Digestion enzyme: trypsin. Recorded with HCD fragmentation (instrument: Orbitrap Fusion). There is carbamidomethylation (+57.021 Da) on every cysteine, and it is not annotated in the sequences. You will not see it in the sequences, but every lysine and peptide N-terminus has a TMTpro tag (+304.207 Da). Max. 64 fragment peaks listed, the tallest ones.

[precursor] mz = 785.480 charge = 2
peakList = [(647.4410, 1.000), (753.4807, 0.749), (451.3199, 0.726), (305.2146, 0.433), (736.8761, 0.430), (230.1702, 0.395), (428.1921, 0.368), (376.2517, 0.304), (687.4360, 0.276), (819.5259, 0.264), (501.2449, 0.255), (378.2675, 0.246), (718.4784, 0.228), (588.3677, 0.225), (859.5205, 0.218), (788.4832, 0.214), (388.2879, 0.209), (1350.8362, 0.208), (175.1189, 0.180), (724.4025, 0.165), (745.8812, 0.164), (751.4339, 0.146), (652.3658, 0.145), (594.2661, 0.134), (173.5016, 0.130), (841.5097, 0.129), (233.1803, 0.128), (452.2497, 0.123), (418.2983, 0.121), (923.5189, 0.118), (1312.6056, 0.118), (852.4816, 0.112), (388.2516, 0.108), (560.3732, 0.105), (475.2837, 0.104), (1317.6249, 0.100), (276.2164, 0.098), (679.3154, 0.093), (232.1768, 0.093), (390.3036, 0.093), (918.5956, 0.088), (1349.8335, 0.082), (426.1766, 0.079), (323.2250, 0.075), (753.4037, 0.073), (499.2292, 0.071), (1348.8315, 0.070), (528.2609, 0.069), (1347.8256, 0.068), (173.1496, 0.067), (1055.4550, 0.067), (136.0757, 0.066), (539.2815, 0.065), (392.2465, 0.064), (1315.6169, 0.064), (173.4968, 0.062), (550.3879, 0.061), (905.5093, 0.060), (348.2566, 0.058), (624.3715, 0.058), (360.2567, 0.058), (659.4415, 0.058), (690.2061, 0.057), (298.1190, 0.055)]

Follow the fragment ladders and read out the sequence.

Precursor (2+) at m/z 785.480: neutral mass 1568.945 Da.

y ladder, read from the C-terminal end, beginning with water plus a proton (19.018):
y1 451.3199: +432.3021 = K(+304.21)
y2 550.3879: +99.0680 = V
y3 647.4410: +97.0531 = P
y4 718.4784: +71.0374 = A
y5 819.5259: +101.0475 = T
y6 918.5956: +99.0697 = V
Difference between MH+ and the last y ion: 651.36 = a gap, left open

The b ladder begins at 1.007 (a proton) and is read from the N-terminus:
b1 452.2497: +451.2424 = M(+15.99) with the terminal +304.21
b2 539.2815: +87.0318 = S
b3 652.3658: +113.0843 = L/I
b4 751.4339: +99.0681 = V
b5 852.4816: +101.0477 = T
b6 923.5189: +71.0373 = A
The gap from the last b ion to the whole peptide (MH+, less water) is 628.42, which corresponds to a gap, left open

The matching peptide is M(+15.99)SLVTAPVK; 1568.946 Da is its calculated mass. The masses do not tell L from I, so that choice is not read from the ladders.

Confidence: 99%
Peak labels: {"whole tag": 305.2146, "y1": 451.3199, "b1": 452.2497, "b2-CH4SO": 475.2837, "b2": 539.2815, "y2": 550.3879, "b3-CH4SO": 588.3677, "a3": 624.3715, "y3": 647.4410, "b3": 652.3658, "b4-CH4SO": 687.4360, "y4": 718.4784, "b4": 751.4339, "p-CH4SO 2+": 753.4807, "b5-CH4SO": 788.4832, "y5": 819.5259, "b5": 852.4816, "b6-CH4SO": 859.5205, "b6-H2O": 905.5093, "y6": 918.5956, "b6": 923.5189}